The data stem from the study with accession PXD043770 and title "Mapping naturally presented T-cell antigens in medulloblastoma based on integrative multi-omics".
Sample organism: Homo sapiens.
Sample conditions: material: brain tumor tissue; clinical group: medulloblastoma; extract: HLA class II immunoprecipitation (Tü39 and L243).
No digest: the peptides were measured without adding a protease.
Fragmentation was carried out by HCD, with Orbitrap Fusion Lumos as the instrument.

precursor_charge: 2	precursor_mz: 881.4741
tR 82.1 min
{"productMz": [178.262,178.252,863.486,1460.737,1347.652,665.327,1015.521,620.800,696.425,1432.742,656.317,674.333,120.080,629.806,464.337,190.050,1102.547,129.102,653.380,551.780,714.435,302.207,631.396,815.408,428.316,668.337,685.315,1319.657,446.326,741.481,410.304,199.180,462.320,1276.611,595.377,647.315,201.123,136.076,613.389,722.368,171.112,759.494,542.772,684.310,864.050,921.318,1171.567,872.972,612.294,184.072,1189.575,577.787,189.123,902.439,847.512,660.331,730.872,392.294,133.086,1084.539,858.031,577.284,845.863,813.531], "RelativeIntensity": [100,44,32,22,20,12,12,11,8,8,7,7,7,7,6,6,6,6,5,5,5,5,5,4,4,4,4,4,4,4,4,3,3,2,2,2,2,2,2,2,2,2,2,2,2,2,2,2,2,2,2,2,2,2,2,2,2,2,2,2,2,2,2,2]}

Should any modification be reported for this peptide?
Nope.

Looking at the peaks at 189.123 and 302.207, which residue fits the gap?
That is a gap of 113.084, so it matches leucine or isoleucine (L/I) (residue mass 113.084).

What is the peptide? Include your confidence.
GPLREDFSLSSSALIGL
Chance of being right: 0.99

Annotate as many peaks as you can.
120.080 immonium F, 171.112 y2-H2O, 189.123 y2, 302.207 y3, 542.772 b10-H2O++, 551.780 b10++, 629.806 b12-H2O++, 665.327 b13-H2O++, 668.337 b6, 674.333 b13++, 730.872 b14++, 815.408 b7, 902.439 b8, 1015.521 b9, 1084.539 b10-H2O, 1102.547 b10, 1171.567 b11-H2O, 1189.575 b11, 1276.611 b12, 1319.657 a13, 1347.652 b13, 1432.742 a14, 1460.737 b14

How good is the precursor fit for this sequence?
Expected m/z 881.4727; deviation +1.6 ppm.

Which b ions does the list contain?
b6, b7, b8, b9, b10, b11, b12, b13 and b14.

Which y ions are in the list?
y2 and y3.